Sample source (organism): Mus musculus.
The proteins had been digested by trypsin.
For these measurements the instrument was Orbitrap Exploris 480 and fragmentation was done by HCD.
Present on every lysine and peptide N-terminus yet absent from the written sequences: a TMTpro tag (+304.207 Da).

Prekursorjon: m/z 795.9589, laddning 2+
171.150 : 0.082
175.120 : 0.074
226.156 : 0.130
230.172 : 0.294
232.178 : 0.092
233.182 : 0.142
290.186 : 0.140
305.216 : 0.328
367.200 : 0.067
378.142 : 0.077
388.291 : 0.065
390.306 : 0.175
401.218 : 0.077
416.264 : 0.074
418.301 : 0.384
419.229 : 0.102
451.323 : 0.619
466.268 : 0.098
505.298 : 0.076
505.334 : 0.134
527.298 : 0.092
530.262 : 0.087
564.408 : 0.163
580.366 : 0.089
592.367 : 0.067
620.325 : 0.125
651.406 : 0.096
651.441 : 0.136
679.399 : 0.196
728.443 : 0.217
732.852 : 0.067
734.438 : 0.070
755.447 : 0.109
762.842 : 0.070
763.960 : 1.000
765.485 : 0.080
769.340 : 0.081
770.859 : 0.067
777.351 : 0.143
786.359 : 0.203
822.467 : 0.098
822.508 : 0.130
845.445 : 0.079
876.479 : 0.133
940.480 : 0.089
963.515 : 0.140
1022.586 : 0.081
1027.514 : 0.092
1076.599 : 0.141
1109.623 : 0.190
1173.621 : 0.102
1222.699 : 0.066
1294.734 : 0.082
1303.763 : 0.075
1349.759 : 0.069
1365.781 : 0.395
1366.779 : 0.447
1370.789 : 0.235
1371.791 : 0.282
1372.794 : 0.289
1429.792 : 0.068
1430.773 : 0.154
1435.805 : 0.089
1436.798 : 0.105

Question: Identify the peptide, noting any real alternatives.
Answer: LSSSM[+15.9949]NSIK 0.99

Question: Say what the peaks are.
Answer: 305.216 (intact tag), 390.306 (a1+), 418.301 (b1+), 451.323 (y1+), 505.334 (b2+), 564.408 (y2+), 592.367 (b3+), 651.406 (a4+), 651.441 (y3+), 679.399 (b4+), 763.960 (precursor-CH4SO++), 765.485 (y4+), 876.479 (b6-CH4SO+), 940.480 (b6+), 963.515 (b7-CH4SO+), 1022.586 (y7-CH4SO+), 1027.514 (b7+), 1076.599 (b8-CH4SO+), 1109.623 (y8-CH4SO+), 1173.621 (y8+)